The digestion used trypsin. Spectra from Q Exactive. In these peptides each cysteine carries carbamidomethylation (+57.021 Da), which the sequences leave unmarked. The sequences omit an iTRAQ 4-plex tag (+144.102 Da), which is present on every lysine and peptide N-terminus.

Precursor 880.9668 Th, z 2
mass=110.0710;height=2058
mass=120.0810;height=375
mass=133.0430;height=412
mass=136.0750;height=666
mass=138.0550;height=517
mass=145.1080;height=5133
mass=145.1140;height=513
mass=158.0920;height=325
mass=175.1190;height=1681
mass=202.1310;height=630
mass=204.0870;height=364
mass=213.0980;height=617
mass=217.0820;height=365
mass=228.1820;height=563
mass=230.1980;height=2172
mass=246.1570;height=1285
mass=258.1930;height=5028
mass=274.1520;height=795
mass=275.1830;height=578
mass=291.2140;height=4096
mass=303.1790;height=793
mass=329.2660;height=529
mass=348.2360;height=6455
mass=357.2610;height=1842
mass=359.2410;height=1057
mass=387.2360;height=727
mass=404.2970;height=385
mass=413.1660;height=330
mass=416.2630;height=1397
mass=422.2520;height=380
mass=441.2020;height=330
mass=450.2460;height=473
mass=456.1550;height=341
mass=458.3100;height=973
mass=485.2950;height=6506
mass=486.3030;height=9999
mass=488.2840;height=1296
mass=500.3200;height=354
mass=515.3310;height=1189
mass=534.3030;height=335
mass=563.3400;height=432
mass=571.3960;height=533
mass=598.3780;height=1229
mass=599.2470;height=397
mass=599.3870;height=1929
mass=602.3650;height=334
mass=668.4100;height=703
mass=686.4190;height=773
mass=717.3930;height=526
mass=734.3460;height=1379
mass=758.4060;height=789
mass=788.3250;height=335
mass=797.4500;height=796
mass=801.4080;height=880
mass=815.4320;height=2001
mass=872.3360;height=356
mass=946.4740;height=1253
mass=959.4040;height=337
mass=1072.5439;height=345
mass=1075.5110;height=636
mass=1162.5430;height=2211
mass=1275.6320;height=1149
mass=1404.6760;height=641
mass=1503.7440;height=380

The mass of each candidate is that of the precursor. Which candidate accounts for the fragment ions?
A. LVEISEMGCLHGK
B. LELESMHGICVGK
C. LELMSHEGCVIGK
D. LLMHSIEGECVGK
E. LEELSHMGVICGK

LVEISEMGCLHGK, labeled A.

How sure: firm, 99%
Peak labels: 110.0710 [imm(H)], 133.0430 [imm(C(cam))], 145.1080 [cleaved tag], 217.0820 [int(SE)], 230.1980 [a1], 258.1930 [b1], 291.2140 [y1], 329.2660 [a2], 348.2360 [y2], 357.2610 [b2], 458.3100 [a3], 485.2950 [y3], 486.3030 [b3], 571.3960 [a4], 598.3780 [y4], 599.3870 [b4], 668.4100 [b5-H2O], 686.4190 [b5], 758.4060 [y5], 797.4500 [b6-H2O], 815.4320 [y6], 946.4740 [y7], 1075.5110 [y8], 1162.5430 [y9], 1275.6320 [y10], 1404.6760 [y11], 1503.7440 [y12]